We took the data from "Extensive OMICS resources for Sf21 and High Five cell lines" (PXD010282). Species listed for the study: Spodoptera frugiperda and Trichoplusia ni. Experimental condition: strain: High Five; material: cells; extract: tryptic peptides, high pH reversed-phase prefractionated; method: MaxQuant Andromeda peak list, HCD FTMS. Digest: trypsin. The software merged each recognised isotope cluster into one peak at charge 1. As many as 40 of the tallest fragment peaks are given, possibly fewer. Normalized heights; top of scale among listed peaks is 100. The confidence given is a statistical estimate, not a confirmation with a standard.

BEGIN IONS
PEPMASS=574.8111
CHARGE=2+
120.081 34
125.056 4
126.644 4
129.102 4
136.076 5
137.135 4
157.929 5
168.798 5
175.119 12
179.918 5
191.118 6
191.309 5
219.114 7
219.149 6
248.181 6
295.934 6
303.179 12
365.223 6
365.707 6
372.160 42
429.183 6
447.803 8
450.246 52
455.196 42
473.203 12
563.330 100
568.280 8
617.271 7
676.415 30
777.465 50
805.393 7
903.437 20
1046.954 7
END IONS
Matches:
1. (pyro)-QIM(ox)TLLFQR: 99%
PTMs: cyclisation to pyroglutamate on the N-terminus and oxidation on M3
Chemical formula: C52H85N13O14S
Error: +1.5 ppm
Bond coverage: 6 of 8
Source protein: Exportin-2 (LOC113494292, A0A7E5VJ98)
Neutral mass: 1147.608 Da
Residues whose order the peaks leave open: Q1-M3
Peak identities: 175.119 is y1 +R, 303.179 is y2 +Q, 450.246 is y3 +F, 563.330 is y4 +L, 676.415 is y5 +L, 777.465 is y6 +T, 372.160 is b3 +(pyro)-QIM(ox), 473.203 is b4 +T, 455.196 is b4-H2O, 568.280 is b5-H2O, 120.081 is F immonium